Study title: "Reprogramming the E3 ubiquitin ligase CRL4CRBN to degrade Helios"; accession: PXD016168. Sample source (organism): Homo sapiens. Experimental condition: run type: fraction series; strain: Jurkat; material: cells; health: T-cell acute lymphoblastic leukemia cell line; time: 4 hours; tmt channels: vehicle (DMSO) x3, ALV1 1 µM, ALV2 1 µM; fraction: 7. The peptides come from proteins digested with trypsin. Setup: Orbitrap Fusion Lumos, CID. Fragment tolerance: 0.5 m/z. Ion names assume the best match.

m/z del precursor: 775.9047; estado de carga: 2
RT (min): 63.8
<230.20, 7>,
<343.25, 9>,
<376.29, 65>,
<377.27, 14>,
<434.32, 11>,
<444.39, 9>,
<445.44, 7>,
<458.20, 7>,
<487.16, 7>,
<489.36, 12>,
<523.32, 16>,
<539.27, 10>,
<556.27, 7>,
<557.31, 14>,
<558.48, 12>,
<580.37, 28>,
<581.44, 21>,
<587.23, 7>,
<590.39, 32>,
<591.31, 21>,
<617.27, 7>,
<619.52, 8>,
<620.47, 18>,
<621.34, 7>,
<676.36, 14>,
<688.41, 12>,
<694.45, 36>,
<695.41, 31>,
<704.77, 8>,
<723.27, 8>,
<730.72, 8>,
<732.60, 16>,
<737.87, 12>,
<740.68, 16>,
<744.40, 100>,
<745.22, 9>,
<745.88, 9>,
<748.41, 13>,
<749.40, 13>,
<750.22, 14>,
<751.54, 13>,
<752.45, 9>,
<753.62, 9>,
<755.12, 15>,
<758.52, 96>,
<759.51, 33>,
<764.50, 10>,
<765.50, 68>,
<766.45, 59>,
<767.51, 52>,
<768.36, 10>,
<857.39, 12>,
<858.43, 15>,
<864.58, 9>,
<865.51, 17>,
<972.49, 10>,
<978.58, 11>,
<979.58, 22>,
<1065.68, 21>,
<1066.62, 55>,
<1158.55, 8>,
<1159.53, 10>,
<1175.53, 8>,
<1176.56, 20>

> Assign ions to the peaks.
376.29 is y1 +K(tmt) | 523.32 is y2 +F | 580.37 is y3 +G | 694.45 is y4 +N | 765.50 is y5 +A | 864.58 is y6 +V | 978.58 is y7 +N | 1065.68 is y8 +S | 740.68 is y12^2 | 857.39 is b9 | 1175.53 is b12 +NGF | 748.41 is y5-NH3 | 556.27 is b6-NH3 | 1158.55 is b12-NH3 | 230.20 is a3 | 458.20 is a5 | 676.36 is y4-H2O or y11^2 | 377.27 is y1+i

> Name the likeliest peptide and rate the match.
AEGDISNVANGFK(tmt) 99%

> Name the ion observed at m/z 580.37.
That peak, m/z 580.37, is y3: the last 3 residues (GFK), charge 1+.

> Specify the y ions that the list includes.
y1, y2, y3, y4, y5, y6, y7, y8 and y12.